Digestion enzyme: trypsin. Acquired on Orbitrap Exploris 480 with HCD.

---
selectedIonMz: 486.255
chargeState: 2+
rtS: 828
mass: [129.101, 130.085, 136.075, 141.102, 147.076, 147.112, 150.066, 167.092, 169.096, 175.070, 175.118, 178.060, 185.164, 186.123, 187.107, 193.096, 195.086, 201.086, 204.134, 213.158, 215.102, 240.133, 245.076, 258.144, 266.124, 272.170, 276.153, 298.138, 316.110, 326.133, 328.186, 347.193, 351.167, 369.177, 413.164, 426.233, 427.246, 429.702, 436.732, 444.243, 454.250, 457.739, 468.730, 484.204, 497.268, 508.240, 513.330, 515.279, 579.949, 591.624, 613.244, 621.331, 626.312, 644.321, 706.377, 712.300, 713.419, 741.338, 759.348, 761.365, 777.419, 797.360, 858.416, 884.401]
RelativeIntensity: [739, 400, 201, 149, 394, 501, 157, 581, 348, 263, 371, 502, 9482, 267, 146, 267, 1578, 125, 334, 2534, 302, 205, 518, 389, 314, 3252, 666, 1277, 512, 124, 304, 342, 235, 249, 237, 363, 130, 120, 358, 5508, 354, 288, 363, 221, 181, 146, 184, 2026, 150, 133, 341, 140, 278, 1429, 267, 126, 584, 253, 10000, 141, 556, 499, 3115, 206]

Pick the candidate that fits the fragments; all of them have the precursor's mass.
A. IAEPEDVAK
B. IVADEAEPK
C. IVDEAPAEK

Answer: C

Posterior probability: 0.99
Fragment matches:
129.101	y1-H2O
130.085	y1-NH3
141.102	int(AP-CO)
147.112	y1
169.096	int(AP)
185.164	a2
187.107	int(VD-CO)
201.086	int(EA)
213.158	b2
215.102	int(VD)
240.133	int(APA)
245.076	int(DE)
258.144	y5++
276.153	y2
298.138	int(EAP)
316.110	int(DEA)
328.186	b3
347.193	y3
369.177	int(EAPA)
413.164	int(DEAP)
426.233	y4-H2O
444.243	y4
497.268	y5-H2O
515.279	y5
626.312	y6-H2O
644.321	y6
741.338	y7-H2O
759.348	y7
858.416	y8